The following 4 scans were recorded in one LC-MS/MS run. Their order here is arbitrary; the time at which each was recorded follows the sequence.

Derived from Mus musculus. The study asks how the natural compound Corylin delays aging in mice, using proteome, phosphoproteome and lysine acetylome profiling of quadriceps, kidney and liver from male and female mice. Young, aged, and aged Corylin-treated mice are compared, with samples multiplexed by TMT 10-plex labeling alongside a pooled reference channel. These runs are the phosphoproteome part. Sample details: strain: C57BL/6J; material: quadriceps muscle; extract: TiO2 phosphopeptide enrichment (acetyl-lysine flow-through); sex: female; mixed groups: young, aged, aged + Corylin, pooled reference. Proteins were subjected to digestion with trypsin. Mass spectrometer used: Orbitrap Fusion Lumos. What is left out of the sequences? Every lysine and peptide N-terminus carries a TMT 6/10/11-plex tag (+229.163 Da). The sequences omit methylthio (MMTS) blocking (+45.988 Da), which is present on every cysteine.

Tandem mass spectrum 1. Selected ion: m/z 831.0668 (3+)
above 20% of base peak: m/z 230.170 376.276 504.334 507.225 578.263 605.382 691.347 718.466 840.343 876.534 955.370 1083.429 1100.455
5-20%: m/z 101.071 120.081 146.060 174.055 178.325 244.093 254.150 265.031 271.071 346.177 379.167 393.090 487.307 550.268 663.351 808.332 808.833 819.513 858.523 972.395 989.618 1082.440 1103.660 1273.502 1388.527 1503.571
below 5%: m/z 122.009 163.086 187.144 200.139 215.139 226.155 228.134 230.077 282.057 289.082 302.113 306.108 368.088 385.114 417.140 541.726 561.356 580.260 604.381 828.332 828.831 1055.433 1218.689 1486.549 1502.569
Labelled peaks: 376.276 y(1) +K | 504.334 y(2) +Q | 605.382 y(3) +T | 718.466 y(4) +L | 819.513 y(5) +T | 876.534 y(6) +G | 989.618 y(7) +L | 1103.660 y(8) +N | 1218.689 y(9) +D | 379.167 b(1) +C | 507.225 b(2) +Q | 578.263 b(3) +A | 691.347 b(4) +I | 840.343 b(5) +C | 955.370 b(6) +D | 1083.429 b(7) +Q | 1273.502 b(8) +W(+3.99) | 1388.527 b(9) +D | 1502.569 b(10) +N | 487.307 y(2)-NH3 | 858.523 y(6)-H2O | 550.268 a(3) | 663.351 a(4) | 1055.433 a(7) | 187.144 TL-CO internal | 200.139 NL-CO internal | 215.139 TL internal | 228.134 NL internal | 230.077 DN internal | 244.093 DQ internal | 265.031 CD internal | 306.108 W(+3.99)D internal | 393.090 CDQ internal | 101.071 imm Q | 230.170 whole tag | 1503.571 b(10) iso1
Peptide call: CQAICDQW(+3.99)DNLGTLTQK - high
Eluted at 78.7 min

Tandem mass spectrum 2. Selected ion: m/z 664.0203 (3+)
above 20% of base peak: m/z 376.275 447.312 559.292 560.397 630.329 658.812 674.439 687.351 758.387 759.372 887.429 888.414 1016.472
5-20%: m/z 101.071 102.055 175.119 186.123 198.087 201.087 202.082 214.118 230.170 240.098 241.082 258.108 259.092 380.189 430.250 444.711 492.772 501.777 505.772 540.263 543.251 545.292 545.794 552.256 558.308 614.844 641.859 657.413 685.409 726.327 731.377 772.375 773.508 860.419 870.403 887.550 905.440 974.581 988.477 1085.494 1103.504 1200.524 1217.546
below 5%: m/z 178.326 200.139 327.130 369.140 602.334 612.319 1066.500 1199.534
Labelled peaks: 376.275 y(1) +K | 447.312 y(2) +A | 560.397 y(3) +L | 674.439 y(4) +N | 773.508 y(5) +V | 887.550 y(6) +N | 974.581 y(7) +S | 430.250 b(2) +AE | 559.292 b(3) +E | 630.329 b(4) +A | 759.372 b(5) +E | 888.414 b(6) +E | 1016.472 b(7) +Q | 1103.504 b(8) +S | 1217.546 b(9) +N | 657.413 y(4)-NH3 | 612.319 b(4)-H2O | 870.403 b(6)-H2O | 1085.494 b(8)-H2O | 1199.534 b(9)-H2O | 1200.524 b(9)-NH3 | 602.334 a(4) | 731.377 a(5) | 860.419 a(6) | 988.477 a(7) | 186.123 NV-CO internal | 201.087 EA internal | 202.082 SN internal | 214.118 NV internal | 240.098 EQ-H2O internal | 241.082 EE-H2O internal | 258.108 EQ internal | 259.092 EE internal | 101.071 imm Q | 102.055 imm E | 230.170 whole tag
Peptide call: AEEAEEQSNVNLAK - very high
Eluted at 36.9 min

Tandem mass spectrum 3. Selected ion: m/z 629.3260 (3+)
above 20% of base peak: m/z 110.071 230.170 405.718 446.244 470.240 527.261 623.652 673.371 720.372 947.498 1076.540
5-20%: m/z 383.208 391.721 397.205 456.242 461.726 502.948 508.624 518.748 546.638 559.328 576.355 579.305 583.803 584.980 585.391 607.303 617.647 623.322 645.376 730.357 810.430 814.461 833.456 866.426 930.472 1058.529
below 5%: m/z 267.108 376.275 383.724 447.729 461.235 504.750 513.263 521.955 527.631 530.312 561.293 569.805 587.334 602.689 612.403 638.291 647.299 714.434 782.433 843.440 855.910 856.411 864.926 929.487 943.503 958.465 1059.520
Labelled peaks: 720.372 y(5) | 833.456 y(6) +L | 947.498 y(7) +N | 1076.540 y(8) +E | 607.303 y(9)(2+) +H | 446.244 b(2) +TD | 559.328 b(3) +L | 673.371 b(4) +N | 810.430 b(5) +H | 405.718 b(5)(2+) | 470.240 b(6)(2+) +E | 527.261 b(7)(2+) +N | 583.803 b(8)(2+) +L | 929.487 y(7)-H2O | 930.472 y(7)-NH3 | 1058.529 y(8)-H2O | 1059.520 y(8)-NH3 | 397.205 b(5)-NH3(2+) | 461.235 b(6)-H2O(2+) | 461.726 b(6)-NH3(2+) | 518.748 b(7)-NH3(2+) | 782.433 b(10)-NH3(2+) | 645.376 a(4) | 623.322 prec-H2O(3+) | 623.652 prec-NH3(3+) | 267.108 HE internal | 585.391 NLK internal | 587.334 KGGD internal | 714.434 ENLK internal | 110.071 imm H | 230.170 whole tag
Peptide call: TDLNHENLKGGDD - very high
Eluted at 31.5 min

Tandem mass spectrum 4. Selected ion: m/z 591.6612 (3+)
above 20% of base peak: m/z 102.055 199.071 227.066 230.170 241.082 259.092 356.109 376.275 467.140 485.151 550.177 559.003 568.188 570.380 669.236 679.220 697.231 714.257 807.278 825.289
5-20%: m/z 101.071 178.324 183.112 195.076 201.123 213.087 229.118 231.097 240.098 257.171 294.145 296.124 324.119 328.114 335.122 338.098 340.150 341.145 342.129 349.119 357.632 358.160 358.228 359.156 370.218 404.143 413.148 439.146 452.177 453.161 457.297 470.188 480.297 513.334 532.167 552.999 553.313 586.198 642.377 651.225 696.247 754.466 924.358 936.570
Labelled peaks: 376.275 y(1) +K | 513.334 y(2) +H | 257.171 y(2)(2+) | 642.377 y(3) +E | 370.218 y(4)(2+) +P | 358.228 b(1) +Q | 457.297 b(2) +V | 570.380 b(3) +L | 754.466 b(5) +PS | 553.313 y(8)-H3PO4(2+) | 936.570 b(7)-H3PO4 | 559.003 prec-H3PO4(3+) | 101.071 imm Q | 102.055 imm E | 230.170 whole tag
Peptide call: QVLPSLS(+79.97)PEHK - high
Eluted at 49.7 min